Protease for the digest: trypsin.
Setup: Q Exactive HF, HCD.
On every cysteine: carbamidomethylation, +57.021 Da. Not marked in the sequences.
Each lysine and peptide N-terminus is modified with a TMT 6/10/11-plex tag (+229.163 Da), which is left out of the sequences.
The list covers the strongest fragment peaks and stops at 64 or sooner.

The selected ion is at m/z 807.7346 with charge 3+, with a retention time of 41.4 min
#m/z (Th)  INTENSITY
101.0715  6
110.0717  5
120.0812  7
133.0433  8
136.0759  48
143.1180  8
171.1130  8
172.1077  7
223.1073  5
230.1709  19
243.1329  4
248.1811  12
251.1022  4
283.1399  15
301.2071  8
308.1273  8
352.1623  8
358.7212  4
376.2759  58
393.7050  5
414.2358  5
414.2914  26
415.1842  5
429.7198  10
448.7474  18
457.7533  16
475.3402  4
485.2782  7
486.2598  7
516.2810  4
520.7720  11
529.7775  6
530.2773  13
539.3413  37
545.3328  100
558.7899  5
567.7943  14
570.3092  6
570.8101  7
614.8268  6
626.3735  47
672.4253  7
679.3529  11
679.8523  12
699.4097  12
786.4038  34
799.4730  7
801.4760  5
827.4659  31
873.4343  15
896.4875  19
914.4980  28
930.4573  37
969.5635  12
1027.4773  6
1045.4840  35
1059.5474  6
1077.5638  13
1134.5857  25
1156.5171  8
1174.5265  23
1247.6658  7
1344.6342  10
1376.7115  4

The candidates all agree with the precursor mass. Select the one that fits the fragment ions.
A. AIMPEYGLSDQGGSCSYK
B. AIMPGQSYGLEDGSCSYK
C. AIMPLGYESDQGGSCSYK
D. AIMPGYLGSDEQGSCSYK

The answer is B. Count the b and y ions that match: 10 for A, 20 for B, 10 for C and 11 for D.

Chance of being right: 99%
Identified fragments:
- y1, 376.2759
- y2, 539.3413
- y3, 626.3735
- y4, 786.4038
- y4^2+, 393.7050
- y5, 873.4343
- y6, 930.4573
- y7, 1045.4840
- y8, 1174.5265
- y10, 1344.6342
- b1, 301.2071
- b2, 414.2914
- b3, 545.3328
- b5, 699.4097
- b6, 827.4659
- b7, 914.4980
- b8, 1077.5638
- b9, 1134.5857
- b10, 1247.6658
- b11, 1376.7115
- y7-H2O, 1027.4773
- y8-H2O, 1156.5171
- b7-H2O, 896.4875
- b8-H2O, 1059.5474
- a6, 799.4730
- GL-CO internal, 143.1180
- GL internal, 171.1130
- SY-CO internal, 223.1073
- LE internal, 243.1329
- SY internal, 251.1022
- PGQ internal, 283.1399
- SYG internal, 308.1273
- GLED internal, 415.1842
- Q immonium, 101.0715
- C(cam) immonium, 133.0433
- Y immonium, 136.0759
- cleaved tag, 230.1709